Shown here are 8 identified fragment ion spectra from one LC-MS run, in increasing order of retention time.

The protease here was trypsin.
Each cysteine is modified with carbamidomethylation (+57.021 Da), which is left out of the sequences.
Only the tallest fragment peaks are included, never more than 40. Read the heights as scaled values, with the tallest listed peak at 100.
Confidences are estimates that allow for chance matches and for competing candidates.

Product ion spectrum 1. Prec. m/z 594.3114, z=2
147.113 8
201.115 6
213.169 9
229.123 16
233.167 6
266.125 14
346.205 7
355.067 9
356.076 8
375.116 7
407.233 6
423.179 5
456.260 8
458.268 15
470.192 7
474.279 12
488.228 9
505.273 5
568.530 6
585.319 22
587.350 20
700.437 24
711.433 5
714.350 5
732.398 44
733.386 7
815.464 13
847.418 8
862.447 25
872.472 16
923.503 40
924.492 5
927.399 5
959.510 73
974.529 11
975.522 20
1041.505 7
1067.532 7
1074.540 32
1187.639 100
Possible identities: {"LDSGDLLQQAK": "strong, 90%"}
Molecular formula: C50H86N14O19
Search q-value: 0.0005
Fragment ions:
y1	147.113
b2	229.123
y3	346.205
int(DSGD)	375.116
y4-18	456.260
b5-18	470.192
y4	474.279
precursor-18^2	585.319
y5	587.350
y6	700.437
b7	714.350
y7	815.464
y8	872.472
y9	959.510
b10	1041.505
y10	1074.540
precursor	1187.639

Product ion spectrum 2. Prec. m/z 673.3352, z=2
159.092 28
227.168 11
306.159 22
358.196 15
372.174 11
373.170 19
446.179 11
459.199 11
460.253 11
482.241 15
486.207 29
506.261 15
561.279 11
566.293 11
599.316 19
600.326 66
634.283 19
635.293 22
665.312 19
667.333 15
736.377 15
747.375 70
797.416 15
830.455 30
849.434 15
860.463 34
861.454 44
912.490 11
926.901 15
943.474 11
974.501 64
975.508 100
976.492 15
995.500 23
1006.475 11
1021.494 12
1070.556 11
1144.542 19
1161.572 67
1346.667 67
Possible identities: {"NAWNIIQAEMR": "very strong, 99%"}
Molecular formula: C58H92N18O17S
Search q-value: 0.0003
Fragment ions:
imm W	159.092
y2	306.159
b3	372.174
b4	486.207
y5	634.283
y6	747.375
y7	860.463
y8	974.501

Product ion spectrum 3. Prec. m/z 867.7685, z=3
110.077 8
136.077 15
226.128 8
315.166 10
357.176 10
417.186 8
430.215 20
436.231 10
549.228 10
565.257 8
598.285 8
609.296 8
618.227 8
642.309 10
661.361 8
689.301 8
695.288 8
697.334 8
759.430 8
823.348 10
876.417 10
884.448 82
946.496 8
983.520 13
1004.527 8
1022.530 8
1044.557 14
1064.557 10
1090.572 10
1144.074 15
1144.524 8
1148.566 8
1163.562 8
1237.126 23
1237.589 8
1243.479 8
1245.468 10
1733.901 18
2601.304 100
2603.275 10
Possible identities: {"KWDQFYSETLGRPTTLIETMGK": "strong, 90%"}
Molecular formula: C117H181N29O36S
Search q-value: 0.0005
Fragment ions:
imm Y	136.077
b3	430.215
y4	436.231
y5	565.257
y14^2	759.430
y18^2	1022.530
y10	1090.572
y20^2	1144.074
y21^2	1237.126
y16	1733.901
precursor	2601.304

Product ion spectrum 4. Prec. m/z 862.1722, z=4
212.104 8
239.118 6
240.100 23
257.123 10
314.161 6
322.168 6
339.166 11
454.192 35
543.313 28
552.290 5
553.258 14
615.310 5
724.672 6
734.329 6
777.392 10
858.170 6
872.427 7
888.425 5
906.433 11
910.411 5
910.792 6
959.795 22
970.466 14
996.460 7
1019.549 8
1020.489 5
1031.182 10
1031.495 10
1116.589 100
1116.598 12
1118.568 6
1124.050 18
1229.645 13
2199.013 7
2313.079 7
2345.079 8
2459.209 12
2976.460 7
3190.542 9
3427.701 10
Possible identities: {"QQVDVFDGVLVCTGHHTDAHLPLESFPGIEK": "strong, 90%"}
Molecular formula: C153H233N41O48S
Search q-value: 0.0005
Fragment ions:
b2-18	239.118
b2-17	240.100
b2	257.123
int(VDV)	314.161
b3-17	339.166
b4-17	454.192
y5	543.313
b5-18	552.290
b5-17	553.258
y11^2	615.310
y7	777.392
y8-18	888.425
y8	906.433
y25^3	910.411
b9-18	970.466
b18-17^2	996.460
y9	1019.549
b19-18^2	1031.495
y10	1116.589
y11	1229.645
b20-18	2199.013
b21-17	2313.079
y21	2345.079

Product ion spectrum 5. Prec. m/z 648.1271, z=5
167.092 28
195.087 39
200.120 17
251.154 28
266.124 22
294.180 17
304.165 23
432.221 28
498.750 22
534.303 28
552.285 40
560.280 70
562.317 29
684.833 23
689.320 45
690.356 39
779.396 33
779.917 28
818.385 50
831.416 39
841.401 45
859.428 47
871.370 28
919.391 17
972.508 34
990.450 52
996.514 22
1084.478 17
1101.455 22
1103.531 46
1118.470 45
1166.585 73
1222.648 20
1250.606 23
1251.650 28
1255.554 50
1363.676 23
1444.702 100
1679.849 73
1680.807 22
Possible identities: {"GHPEPLDLHLGMFLPTLLHQATEEQQER": "very strong, 99%"}
Molecular formula: C143H222N40O44S
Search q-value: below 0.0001
Fragment ions:
a2	167.092
b2	195.087
int(LH)	251.154
int(HQ)	266.124
y2	304.165
y3	432.221
b9^2	498.750
b15^3	552.285
y4	560.280
y11^2	684.833
y5	689.320
b14^2	779.396
y6	818.385
y14-18^2	831.416
b8-18	841.401
b8	859.428
y7	919.391
y8	990.450
b9	996.514
y9-17	1101.455
b11	1166.585
y10	1255.554
b13	1444.702
y14	1679.849

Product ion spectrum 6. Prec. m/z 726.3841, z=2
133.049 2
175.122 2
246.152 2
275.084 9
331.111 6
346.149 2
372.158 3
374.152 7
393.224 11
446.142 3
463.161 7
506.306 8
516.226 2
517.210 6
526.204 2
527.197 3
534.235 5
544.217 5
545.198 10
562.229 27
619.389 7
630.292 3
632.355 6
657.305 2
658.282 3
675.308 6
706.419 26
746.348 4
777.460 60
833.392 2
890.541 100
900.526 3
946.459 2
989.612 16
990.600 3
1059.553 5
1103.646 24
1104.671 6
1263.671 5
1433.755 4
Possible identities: {"STCNVIASLIFAR": "very strong, 99%"}
Molecular formula: C63H106N18O19S
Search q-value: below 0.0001
Fragment ions:
y1	175.122
y2	246.152
int(CN)	275.084
b3-18	331.111
int(CNV)	374.152
y3	393.224
b4-17	446.142
b4	463.161
y4	506.306
a5	534.235
b5-18	544.217
b5-17	545.198
b5	562.229
y5	619.389
y11^2	632.355
b6-18	657.305
b6-17	658.282
b6	675.308
y6	706.419
b7	746.348
y7	777.460
b8	833.392
y8	890.541
b9	946.459
y9	989.612
y9 M+1	990.600
b10	1059.553
y10	1103.646
y11	1263.671

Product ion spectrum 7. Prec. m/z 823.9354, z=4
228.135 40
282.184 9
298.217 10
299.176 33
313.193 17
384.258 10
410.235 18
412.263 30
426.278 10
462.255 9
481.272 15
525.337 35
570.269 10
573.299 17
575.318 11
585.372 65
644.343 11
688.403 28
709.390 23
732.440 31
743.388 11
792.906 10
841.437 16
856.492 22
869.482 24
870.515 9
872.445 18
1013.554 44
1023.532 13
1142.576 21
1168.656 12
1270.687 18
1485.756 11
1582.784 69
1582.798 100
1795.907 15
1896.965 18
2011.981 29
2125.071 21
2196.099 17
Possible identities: {"VQALIYPALQALDTNVPSQQEGSHFPVLTR": "very strong, 99%"}
Molecular formula: C148H234N40O45
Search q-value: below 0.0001
Fragment ions:
b2	228.135
int(PAL)	282.184
int(ALI)	298.217
b3	299.176
a4	384.258
int(PALQ)	410.235
b4	412.263
int(QALI)	426.278
int(PALQA)	481.272
b5	525.337
y5	585.372
b6	688.403
y6	732.440
y13^2	743.388
y15^2	841.437
b8	856.492
y7	869.482
y9	1013.554
y10	1142.576
b11	1168.656
y13	1485.756
y14	1582.798
y16	1795.907
y17	1896.965
y18	2011.981
y19	2125.071
y20	2196.099

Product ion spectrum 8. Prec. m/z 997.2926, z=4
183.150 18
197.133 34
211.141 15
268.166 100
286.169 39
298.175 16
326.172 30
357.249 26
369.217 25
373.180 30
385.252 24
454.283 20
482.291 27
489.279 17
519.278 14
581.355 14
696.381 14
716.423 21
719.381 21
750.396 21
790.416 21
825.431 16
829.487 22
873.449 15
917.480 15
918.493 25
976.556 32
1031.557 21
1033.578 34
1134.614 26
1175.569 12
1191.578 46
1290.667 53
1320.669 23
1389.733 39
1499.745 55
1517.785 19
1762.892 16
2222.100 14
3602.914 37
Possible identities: {"LTAVPLSALVDEPVHIQVTGLAPFQVVCLQASLKDEK": "strong, 90%"}
Molecular formula: C180H297N45O54S
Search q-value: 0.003
Fragment ions:
int(PL-28)	183.150
b2-18	197.133
int(PL)	211.141
b3-18	268.166
b3	286.169
int(PLS)	298.175
int(EPV)	326.172
a4	357.249
y3-18	373.180
b4	385.252
b5	482.291
y4	519.278
int(PLSALV)	581.355
y6	719.381
y13-18^2	750.396
y7	790.416
y8	918.493
y9	1031.557
y10	1191.578
y11	1290.667
y12	1389.733
y13-18	1499.745
y13	1517.785